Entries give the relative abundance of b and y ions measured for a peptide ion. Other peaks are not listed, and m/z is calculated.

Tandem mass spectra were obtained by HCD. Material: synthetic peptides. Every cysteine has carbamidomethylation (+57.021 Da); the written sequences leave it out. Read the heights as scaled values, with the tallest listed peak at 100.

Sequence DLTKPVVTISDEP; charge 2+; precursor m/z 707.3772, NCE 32
1298.684: 4 b12
1169.641: 6 b11
1054.614: 1 b10
967.582: 5 b9
854.498: 16 b8
753.451: 16 b7
654.382: 7 b6
555.314: 1 b5
527.811: 1 b10²⁺
458.261: 2 b4
447.172: 2 y4
427.753: 4 b8²⁺
360.140: 1 y3
330.166: 7 b3
245.113: 2 y2
229.118: 12 b2
116.071: 100 y1

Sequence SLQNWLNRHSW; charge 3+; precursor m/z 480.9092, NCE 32
1112.538: 8 y8
998.495: 39 y7
812.416: 94 y6
699.332: 54 y5
620.802: 40 y9²⁺
585.289: 14 y4
556.773: 19 y8²⁺
499.751: 15 y7²⁺
429.188: 17 y3
406.712: 16 y6²⁺
292.129: 39 y2
205.097: 100 y1
201.123: 37 b2

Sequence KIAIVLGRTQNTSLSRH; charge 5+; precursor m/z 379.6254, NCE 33
814.417: 2 y7
700.374: 6 y6
685.368: 7 y12²⁺
628.826: 13 y11²⁺
599.326: 31 y5
525.376: 9 b5
512.294: 32 y4
426.307: 37 b4
419.553: 2 y11³⁺
407.712: 1 y7²⁺
399.210: 41 y3
350.690: 3 y6²⁺
313.223: 15 b3
312.178: 5 y2
300.167: 4 y5²⁺
256.651: 6 y4²⁺
242.186: 4 b2
200.109: 2 y3²⁺
156.077: 100 y1

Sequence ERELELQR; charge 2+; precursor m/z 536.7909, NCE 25
898.463: 11 b7
787.431: 9 y6
770.404: 5 b6
658.388: 3 y5
657.320: 12 b5
545.304: 4 y4
528.278: 100 b4
472.270: 44 y7²⁺
416.262: 13 y3
415.194: 1 b3
303.178: 1 y2
286.151: 5 b2
175.119: 11 y1

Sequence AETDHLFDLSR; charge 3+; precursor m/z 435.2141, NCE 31
1002.500: 2 y8
929.400: 1 b8
887.473: 8 y7
750.414: 62 y6
667.305: 2 b6
637.330: 100 y5
616.799: 11 y10²⁺
554.221: 4 b5
552.278: 35 y9²⁺
501.754: 14 y8²⁺
490.262: 41 y4
444.240: 60 y7²⁺
375.711: 1 y6²⁺
375.235: 59 y3
319.169: 1 y5²⁺
302.135: 1 b3
277.614: 1 b5²⁺
262.151: 15 y2
245.635: 1 y4²⁺
201.087: 31 b2
188.121: 1 y3²⁺
175.119: 18 y1

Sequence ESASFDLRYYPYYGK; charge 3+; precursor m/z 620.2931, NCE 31
821.899: 64 y13²⁺
790.377: 12 y6
786.380: 92 y12²⁺
742.864: 84 y11²⁺
669.330: 75 y10²⁺
627.314: 80 y5
611.816: 100 y9²⁺
555.274: 12 y8²⁺
530.261: 11 y4
367.198: 47 y3
314.160: 11 y5²⁺
217.082: 14 b2
204.134: 51 y2
147.113: 38 y1

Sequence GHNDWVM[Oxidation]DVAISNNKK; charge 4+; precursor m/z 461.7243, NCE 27
988.542: 3 y9
971.368: 3 b8
873.515: 9 y8
774.447: 38 y7
709.305: 23 b6
703.410: 20 y6
617.827: 17 y11²⁺
610.237: 65 b5
590.326: 39 y5
568.292: 100 y10²⁺
503.294: 7 y4
494.775: 43 y9²⁺
437.261: 11 y8²⁺
424.158: 19 b4
412.220: 11 y11³⁺
389.251: 3 y3
387.727: 23 y7²⁺
379.197: 7 y10³⁺
355.156: 6 b6²⁺
352.208: 6 y6²⁺
309.131: 3 b3
305.622: 15 b5²⁺
295.666: 4 y5²⁺
275.208: 4 y2
195.088: 8 b2
147.113: 29 y1

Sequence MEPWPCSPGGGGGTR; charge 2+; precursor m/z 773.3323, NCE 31
1285.574: 7 y13
1188.521: 3 y12
1002.442: 100 y11
905.389: 7 y10
745.359: 10 y9
707.812: 1 y14²⁺
658.327: 15 y8
643.291: 7 y13²⁺
594.764: 6 y12²⁺
561.274: 1 y7
544.222: 1 b4
501.725: 26 y11²⁺
358.143: 5 b3
329.667: 1 y8²⁺
261.090: 14 b2
175.119: 2 y1